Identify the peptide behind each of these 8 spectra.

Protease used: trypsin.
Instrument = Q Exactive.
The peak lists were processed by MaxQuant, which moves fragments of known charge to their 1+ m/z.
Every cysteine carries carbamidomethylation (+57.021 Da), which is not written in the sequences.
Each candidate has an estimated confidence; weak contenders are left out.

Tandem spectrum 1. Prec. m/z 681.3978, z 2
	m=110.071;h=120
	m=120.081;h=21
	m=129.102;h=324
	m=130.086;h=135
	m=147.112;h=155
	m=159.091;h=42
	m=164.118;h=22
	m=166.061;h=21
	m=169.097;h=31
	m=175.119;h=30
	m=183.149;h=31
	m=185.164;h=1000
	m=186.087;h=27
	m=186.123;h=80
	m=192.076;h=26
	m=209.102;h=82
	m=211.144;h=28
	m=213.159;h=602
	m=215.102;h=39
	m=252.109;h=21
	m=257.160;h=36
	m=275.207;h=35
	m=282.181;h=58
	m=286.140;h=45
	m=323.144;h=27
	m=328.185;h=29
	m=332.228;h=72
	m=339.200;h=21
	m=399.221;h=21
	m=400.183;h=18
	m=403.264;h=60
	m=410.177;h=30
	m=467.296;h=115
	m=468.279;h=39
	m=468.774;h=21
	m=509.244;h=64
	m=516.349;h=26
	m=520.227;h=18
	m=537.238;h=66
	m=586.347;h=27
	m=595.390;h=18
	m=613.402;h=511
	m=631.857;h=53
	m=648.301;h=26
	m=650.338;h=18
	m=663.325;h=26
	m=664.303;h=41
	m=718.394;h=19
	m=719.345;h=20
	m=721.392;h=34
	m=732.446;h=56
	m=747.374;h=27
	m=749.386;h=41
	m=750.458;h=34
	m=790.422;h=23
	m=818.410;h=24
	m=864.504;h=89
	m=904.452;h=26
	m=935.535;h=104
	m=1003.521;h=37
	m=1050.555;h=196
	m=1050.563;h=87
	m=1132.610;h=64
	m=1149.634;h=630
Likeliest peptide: VIVDANHPLAGKK [confident, 99%]
Ions assigned: 147.11 y1; 275.21 y2; 332.23 y3; 403.26 y4; 516.35 y5; 613.40 y6; 750.46 y7; 864.50 y8; 935.54 y9; 1050.56 y10; 1149.63 y11; 631.86 y12++; 213.16 b2; 749.39 b7; 129.10 y1-H2O; 130.09 y1-NH3; 1132.61 y11-NH3; 185.16 a2; 721.39 a7; 183.15 internal PL-CO; 186.09 internal AN; 186.12 internal GK; 211.14 internal PL; 215.10 internal VD; 252.11 internal NH; 257.16 internal AGK; 282.18 internal PLA; 286.14 internal VDA; 323.14 internal ANH; 328.19 internal IVD; 339.20 internal PLAG; 399.22 internal IVDA; 400.18 internal VDAN; 467.30 internal PLAGK; 110.07 H immonium

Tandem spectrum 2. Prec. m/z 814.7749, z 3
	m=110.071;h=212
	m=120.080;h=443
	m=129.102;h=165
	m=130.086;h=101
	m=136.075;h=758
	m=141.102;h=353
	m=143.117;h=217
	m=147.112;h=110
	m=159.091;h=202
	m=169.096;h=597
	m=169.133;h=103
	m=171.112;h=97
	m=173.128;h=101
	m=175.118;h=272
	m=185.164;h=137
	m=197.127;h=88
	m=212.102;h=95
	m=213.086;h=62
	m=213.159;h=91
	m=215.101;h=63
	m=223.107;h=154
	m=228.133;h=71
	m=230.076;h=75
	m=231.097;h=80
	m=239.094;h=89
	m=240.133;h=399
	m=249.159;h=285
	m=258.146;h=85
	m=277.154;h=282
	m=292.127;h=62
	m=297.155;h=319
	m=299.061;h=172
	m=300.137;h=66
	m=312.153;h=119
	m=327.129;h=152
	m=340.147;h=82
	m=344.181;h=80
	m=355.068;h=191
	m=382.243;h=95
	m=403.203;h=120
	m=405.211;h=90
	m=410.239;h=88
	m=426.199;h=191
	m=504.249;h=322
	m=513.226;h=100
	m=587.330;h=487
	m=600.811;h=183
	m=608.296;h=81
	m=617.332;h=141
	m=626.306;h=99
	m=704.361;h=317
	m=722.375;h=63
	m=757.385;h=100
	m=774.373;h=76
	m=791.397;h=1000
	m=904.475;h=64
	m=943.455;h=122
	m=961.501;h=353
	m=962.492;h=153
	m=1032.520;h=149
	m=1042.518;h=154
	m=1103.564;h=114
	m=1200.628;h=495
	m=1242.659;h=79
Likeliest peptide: YLVGAPVDNSLLPAAGISSITNNR [probable, 90%]
Ions assigned: 175.12 y1; 403.20 y3; 504.25 y4; 617.33 y5; 704.36 y6; 791.40 y7; 904.48 y8; 961.50 y9; 1032.52 y10; 1103.56 y11; 1200.63 y12; 600.81 y12++; 277.15 b2; 1242.66 b12; 774.37 y7-NH3; 249.16 a2; 141.10 internal AP-CO; 143.12 internal GI-CO; 169.10 internal AP; 169.13 internal PV-CO; 171.11 internal GI; 185.16 internal LV-CO; 197.13 internal PV; 213.16 internal LV; 215.10 internal VD; 228.13 internal VGA; 230.08 internal DN; 240.13 internal PAA; 297.16 internal PAAG; 312.15 internal PVD; 410.24 internal PAAGI; 513.23 internal PVDNS; 626.31 internal PVDNSL; 136.08 Y immonium

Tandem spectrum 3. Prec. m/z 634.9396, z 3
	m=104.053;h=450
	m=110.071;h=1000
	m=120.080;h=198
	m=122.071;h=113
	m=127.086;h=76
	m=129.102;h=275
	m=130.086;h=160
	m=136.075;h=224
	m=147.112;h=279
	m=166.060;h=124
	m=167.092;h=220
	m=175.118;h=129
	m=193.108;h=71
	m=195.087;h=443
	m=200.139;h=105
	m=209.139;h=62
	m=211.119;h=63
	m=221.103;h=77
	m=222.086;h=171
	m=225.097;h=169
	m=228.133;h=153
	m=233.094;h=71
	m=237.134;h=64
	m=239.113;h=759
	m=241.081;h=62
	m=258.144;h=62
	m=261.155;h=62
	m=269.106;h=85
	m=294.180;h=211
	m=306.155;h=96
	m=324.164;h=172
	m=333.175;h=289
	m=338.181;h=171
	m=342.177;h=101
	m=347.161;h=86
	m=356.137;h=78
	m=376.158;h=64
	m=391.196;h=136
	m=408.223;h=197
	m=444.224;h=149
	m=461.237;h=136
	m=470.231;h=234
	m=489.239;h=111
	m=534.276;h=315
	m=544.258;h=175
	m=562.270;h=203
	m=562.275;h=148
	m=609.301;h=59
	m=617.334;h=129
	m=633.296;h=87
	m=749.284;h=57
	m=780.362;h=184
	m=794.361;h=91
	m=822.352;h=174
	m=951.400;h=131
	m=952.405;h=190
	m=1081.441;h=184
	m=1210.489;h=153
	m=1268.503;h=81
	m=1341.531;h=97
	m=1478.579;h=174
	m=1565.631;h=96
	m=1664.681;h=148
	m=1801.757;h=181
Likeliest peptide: THVSHMEEGDFYHGEK [confident, 99%]
Ions assigned: 147.11 y1; 333.18 y3; 167.09 y3++; 470.23 y4; 633.30 y5; 780.36 y6; 952.41 y8; 1081.44 y9; 1210.49 y10; 1341.53 y11; 1478.58 y12; 1565.63 y13; 1664.68 y14; 1801.76 y15; 239.11 b2; 338.18 b3; 562.28 b5; 347.16 b6++; 822.35 b7; 951.40 b8; 129.10 y1-H2O; 130.09 y1-NH3; 258.14 y2-H2O; 221.10 b2-H2O; 544.26 b5-H2O; 211.12 a2; 534.28 a5; 794.36 a7; 195.09 internal HG; 209.14 internal HV-CO; 225.10 internal SH; 237.13 internal HV; 269.11 internal HM; 306.16 internal HVS-H2O; 324.16 internal HVS; 356.14 internal SHM; 104.05 M immonium; 110.07 H immonium; 120.08 F immonium; 136.08 Y immonium

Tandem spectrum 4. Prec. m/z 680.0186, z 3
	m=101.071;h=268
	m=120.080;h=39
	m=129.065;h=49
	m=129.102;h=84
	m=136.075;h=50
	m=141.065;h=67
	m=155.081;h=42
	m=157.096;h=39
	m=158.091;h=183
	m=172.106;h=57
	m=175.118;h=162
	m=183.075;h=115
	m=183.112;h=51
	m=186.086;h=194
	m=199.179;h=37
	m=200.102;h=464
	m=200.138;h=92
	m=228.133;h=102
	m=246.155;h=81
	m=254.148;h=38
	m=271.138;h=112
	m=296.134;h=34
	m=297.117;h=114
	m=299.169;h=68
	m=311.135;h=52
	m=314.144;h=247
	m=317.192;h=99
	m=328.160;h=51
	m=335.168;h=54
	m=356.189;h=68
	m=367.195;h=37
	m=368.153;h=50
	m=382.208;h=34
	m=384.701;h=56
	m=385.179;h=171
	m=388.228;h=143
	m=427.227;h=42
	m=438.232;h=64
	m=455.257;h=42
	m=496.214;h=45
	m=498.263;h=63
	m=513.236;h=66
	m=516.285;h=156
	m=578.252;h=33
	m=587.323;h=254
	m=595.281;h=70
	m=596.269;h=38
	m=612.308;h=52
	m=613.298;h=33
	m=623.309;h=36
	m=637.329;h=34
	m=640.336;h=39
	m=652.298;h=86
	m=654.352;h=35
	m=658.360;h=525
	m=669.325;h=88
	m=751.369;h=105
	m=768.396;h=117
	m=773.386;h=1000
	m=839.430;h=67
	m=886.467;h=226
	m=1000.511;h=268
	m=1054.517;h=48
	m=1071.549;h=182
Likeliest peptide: NAQAQVGVAQANIDAAQAAAR [confident, 99%]
Ions assigned: 175.12 y1; 246.16 y2; 317.19 y3; 388.23 y4; 516.29 y5; 587.32 y6; 658.36 y7; 773.39 y8; 886.47 y9; 1000.51 y10; 1071.55 y11; 186.09 b2; 314.14 b3; 385.18 b4; 513.24 b5; 612.31 b6; 669.33 b7; 768.40 b8; 839.43 b9; 1054.52 y11-NH3; 296.13 b3-H2O; 297.12 b3-NH3; 368.15 b4-NH3; 496.21 b5-NH3; 595.28 b6-NH3; 652.30 b7-NH3; 751.37 b8-NH3; 158.09 a2; 129.10 internal VG-CO; 157.10 internal VG; 172.11 internal AQ-CO; 200.10 internal AQ; 200.14 internal QV-CO; 228.13 internal QV; 271.14 internal AQA; 299.17 internal AQV; 328.16 internal QAQ; 356.19 internal AQVG; 427.23 internal QAQV; 101.07 Q immonium

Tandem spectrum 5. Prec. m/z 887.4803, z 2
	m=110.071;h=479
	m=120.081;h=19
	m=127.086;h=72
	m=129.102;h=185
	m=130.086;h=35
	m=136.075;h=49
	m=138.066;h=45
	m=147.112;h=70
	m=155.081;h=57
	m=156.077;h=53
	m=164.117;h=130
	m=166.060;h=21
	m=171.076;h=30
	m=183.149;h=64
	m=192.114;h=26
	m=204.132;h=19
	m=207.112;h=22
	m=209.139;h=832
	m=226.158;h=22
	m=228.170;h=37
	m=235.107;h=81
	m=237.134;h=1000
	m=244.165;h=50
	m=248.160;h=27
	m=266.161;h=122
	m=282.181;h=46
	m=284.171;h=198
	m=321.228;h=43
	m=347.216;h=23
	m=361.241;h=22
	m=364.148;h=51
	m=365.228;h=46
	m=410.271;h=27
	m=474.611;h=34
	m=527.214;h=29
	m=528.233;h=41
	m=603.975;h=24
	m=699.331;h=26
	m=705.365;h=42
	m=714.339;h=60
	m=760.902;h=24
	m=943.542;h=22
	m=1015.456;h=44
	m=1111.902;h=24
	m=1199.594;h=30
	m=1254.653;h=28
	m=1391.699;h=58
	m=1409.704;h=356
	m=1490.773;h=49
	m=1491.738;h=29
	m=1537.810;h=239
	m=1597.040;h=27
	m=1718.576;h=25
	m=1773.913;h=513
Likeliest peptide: HVKPIALSVDSVEDHK [confident, 99%]
Ions assigned: 147.11 y1; 284.17 y2; 528.23 y4; 714.34 y6; 1015.46 y9; 1199.59 y11; 1409.70 y13; 705.37 y13++; 1537.81 y14; 237.13 b2; 365.23 b3; 1490.77 b14; 129.10 y1-H2O; 130.09 y1-NH3; 266.16 y2-H2O; 1391.70 y13-H2O; 760.90 y14-NH3++; 347.22 b3-H2O; 209.14 a2; 228.17 internal VK; 282.18 internal PIA; 410.27 internal KPIA; 110.07 H immonium

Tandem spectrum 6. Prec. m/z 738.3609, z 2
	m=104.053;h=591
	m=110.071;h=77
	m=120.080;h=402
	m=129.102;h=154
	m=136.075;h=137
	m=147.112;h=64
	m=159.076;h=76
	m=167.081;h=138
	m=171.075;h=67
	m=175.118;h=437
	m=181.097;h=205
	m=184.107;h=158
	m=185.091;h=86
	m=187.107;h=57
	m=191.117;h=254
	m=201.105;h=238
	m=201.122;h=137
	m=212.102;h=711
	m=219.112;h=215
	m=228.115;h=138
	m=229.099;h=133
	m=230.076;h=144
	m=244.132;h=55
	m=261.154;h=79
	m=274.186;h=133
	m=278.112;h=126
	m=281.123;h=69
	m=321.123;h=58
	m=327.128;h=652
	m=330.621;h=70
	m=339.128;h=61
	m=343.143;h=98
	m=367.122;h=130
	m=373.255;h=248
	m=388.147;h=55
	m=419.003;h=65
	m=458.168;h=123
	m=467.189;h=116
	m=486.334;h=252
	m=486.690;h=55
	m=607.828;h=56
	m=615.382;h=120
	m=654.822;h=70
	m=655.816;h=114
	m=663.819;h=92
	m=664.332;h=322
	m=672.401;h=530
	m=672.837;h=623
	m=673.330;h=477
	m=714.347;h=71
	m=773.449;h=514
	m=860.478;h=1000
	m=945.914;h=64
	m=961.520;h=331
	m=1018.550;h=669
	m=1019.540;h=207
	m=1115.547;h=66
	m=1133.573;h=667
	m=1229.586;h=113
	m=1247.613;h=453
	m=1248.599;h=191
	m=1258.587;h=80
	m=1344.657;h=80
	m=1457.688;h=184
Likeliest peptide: MPNDGTSTGEIVVR [confident, 99%]
Ions assigned: 175.12 y1; 274.19 y2; 373.26 y3; 486.33 y4; 615.38 y5; 672.40 y6; 773.45 y7; 860.48 y8; 961.52 y9; 1018.55 y10; 1133.57 y11; 1247.61 y12; 1344.66 y13; 672.84 y13++; 229.10 b2; 343.14 b3; 458.17 b4; 1115.55 y11-H2O; 1229.59 y12-H2O; 664.33 y13-NH3++; 201.11 a2; 159.08 internal GT; 184.11 internal PN-CO; 212.10 internal PN; 230.08 internal ND; 327.13 internal PND; 388.15 internal NDGT; 104.05 M immonium

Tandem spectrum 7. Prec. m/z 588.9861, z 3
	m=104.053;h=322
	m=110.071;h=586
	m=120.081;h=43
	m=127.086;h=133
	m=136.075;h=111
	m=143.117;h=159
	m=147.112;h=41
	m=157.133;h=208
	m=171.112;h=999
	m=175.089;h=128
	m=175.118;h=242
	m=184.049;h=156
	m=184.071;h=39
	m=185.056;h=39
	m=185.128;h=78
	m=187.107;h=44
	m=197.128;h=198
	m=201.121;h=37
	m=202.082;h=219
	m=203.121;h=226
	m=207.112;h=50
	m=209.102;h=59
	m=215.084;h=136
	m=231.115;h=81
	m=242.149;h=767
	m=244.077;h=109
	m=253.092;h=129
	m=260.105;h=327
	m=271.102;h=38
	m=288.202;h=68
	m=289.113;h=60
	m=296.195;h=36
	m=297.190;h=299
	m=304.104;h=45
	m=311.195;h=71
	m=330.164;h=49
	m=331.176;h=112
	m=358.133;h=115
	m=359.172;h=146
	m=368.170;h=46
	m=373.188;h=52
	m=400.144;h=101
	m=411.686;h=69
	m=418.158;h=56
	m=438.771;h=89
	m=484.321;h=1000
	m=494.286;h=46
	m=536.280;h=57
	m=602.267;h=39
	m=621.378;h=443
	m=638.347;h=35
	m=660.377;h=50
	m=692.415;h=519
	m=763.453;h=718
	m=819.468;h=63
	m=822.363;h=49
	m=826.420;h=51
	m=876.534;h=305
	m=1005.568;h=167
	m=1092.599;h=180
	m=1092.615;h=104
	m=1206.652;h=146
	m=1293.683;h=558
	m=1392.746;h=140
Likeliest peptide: IGAMVSNSELAAHPVIR [confident, 99%]
Ions assigned: 175.12 y1; 288.20 y2; 484.32 y4; 621.38 y5; 311.20 y5++; 692.42 y6; 763.45 y7; 876.53 y8; 438.77 y8++; 1092.62 y10; 1206.65 y11; 1293.68 y12; 1392.75 y13; 171.11 b2; 242.15 b3; 373.19 b4; 494.29 y9-H2O++; 638.35 y12-H2O++; 143.12 a2; 157.13 internal LA-CO; 184.07 internal SN-H2O; 185.13 internal LA; 187.11 internal VS; 197.13 internal PV; 202.08 internal SN; 203.12 internal MV-CO; 209.10 internal AH; 231.12 internal MV; 260.11 internal GAM; 271.10 internal SNS-H2O; 289.11 internal SNS; 330.16 internal SEL; 359.17 internal GAMV; 418.16 internal SNSE; 104.05 M immonium; 110.07 H immonium

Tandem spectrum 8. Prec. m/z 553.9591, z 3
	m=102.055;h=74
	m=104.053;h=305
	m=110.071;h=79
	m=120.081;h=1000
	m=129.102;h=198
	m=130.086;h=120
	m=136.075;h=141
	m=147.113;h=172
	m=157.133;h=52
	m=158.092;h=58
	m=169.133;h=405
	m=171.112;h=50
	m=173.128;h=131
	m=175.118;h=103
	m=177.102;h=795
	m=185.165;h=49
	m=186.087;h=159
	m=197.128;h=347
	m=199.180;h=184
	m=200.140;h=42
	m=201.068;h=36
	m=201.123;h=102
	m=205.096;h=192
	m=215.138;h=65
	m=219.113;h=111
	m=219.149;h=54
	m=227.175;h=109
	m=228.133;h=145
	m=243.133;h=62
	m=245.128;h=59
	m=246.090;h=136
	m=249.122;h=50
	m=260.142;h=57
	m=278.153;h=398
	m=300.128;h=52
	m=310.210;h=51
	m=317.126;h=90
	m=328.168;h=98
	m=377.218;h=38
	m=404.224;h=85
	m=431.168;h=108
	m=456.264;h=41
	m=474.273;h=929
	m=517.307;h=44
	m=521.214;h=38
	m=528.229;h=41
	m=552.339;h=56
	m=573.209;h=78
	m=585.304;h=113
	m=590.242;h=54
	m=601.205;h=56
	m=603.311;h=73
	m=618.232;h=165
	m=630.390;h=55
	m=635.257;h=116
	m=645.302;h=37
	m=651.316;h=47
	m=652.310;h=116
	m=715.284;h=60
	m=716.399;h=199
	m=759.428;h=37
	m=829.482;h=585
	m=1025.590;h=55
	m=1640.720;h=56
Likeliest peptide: GFMNANPVLLEPVMK [confident, 99%]
Ions assigned: 147.11 y1; 278.15 y2; 377.22 y3; 474.27 y4; 603.31 y5; 716.40 y6; 829.48 y7; 1025.59 y9; 205.10 b2; 521.21 b5; 635.26 b6; 129.10 y1-H2O; 130.09 y1-NH3; 260.14 y2-H2O; 585.30 y5-H2O; 456.26 y8-NH3++; 618.23 b6-NH3; 715.28 b7-NH3; 177.10 a2; 158.09 internal NA-CO; 169.13 internal PV-CO; 186.09 internal NA; 197.13 internal PV; 199.18 internal LL-CO; 215.14 internal LE-CO; 227.18 internal LL; 243.13 internal LE; 246.09 internal MN; 300.13 internal NAN; 310.21 internal PVL; 317.13 internal MNA; 328.17 internal PVM; 431.17 internal MNAN; 552.34 internal PVLLE; 102.06 E immonium; 104.05 M immonium; 120.08 F immonium